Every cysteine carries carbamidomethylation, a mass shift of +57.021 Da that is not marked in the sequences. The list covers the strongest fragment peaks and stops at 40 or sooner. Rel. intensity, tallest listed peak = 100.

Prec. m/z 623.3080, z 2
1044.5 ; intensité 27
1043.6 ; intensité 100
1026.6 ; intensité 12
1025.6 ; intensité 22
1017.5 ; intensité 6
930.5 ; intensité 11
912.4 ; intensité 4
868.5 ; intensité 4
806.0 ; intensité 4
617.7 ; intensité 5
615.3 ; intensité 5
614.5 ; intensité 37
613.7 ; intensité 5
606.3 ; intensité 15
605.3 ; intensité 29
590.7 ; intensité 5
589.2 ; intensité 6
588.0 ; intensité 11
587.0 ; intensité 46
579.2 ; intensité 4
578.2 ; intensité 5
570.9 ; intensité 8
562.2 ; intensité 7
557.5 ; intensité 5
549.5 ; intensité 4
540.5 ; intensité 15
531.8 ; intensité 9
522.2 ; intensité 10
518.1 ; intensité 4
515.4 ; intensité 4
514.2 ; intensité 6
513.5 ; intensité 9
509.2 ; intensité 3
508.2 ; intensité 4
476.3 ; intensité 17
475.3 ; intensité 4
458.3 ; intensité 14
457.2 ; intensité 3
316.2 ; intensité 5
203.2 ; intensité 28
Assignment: EVSTRENNLPS (99%)
Formula: C50H84N16O21
Monoisotopic mass: 1244.5997 Da
Protein: Protocadherin-12 (PCDH12, Q9NPG4)
Location: 466-476
Measured neutral mass: 1244.601 Da
Order not shown by the fragments: E1-V2, S3-L9
Fragment ions: 203.2: y2 | 1017.5: y9 | 1043.6: b9 | 522.2: b9²⁺ | 570.9: b10²⁺ | 1025.6: b9-H2O | 930.5: y8 or b8 | 614.5: parent-H2O²⁺ | 1044.5: b9+i

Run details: The sample was prepared from Homo sapiens. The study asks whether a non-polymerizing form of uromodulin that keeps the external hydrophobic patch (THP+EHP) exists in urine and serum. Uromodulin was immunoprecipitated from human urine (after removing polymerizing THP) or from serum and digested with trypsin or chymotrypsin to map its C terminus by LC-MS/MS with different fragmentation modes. Experimental condition: method: Orbitrap Fusion Lumos, chymotrypsin digest, CID. The digest was prepared with chymotrypsin. Fragmentation = CID. Low-resolution MS/MS; allow 0.5 m/z on fragment masses.